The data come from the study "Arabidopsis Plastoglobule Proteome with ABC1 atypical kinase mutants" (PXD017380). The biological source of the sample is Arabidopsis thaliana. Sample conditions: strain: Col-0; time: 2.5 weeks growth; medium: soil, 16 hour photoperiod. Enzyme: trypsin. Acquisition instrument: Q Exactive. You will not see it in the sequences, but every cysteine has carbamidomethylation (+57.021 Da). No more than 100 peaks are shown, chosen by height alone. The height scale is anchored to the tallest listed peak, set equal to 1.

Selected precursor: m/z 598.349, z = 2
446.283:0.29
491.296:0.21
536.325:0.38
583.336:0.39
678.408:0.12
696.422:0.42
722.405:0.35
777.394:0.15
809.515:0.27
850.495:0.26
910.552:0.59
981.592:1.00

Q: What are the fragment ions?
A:
m/z 446.283: y3
m/z 583.336: y4
m/z 696.422: y5
m/z 809.515: y6
m/z 910.552: y7
m/z 981.592: y8
m/z 491.296: y8++

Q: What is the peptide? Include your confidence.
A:
#1 DVATILHWKL [99%]

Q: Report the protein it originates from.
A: Beta carbonic anhydrase 1, chloroplastic (BCA1, P27140), residues 338 to 347.